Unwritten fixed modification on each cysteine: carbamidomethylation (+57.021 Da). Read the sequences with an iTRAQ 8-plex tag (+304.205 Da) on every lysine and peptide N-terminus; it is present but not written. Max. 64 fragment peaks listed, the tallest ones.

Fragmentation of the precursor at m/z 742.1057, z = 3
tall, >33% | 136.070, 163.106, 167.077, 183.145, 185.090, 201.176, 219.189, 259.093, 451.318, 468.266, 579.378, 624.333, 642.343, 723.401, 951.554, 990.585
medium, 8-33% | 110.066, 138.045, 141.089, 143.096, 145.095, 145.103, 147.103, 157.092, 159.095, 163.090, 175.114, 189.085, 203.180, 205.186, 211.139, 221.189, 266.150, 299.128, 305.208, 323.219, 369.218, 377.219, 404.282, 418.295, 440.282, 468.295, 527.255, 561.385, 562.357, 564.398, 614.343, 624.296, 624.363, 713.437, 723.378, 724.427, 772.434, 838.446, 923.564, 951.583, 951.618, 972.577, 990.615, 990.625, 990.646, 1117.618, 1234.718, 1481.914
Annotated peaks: 451.318: y1 | 642.343: b3 | 990.585: y6 | 951.554: b6 | 723.401: b4-H2O | 579.378: y2 | 624.333: b3-H2O | 972.577: y6-H2O | 440.282: a1 | 1117.618: b8-H2O | 614.343: a3 | 1234.718: b9 | 838.446: b5 | 562.357: y2-NH3
Sequence: YSSVPLPSVPSNIQK
ID confidence: 90%
Modifications: only the fixed ones | Monoisotopic mass: 2223.2724 Da | Bonds covered: 6 of 14 | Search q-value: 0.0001 | Precursor neutral mass: 2223.295 Da | Order taken from the database: Y1-S3, V4-P5, P7-V9, P10-I13

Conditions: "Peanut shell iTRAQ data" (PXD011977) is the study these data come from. Sample origin: Arachis hypogaea. Conditions of this sample: run type: fraction series; material: shell; extract: high-pH reversed-phase peptide fraction; itraq channels: mixed treatment conditions. The proteins underwent trypsin digestion. The mass spectrometer used for acquisition was TripleTOF 5600.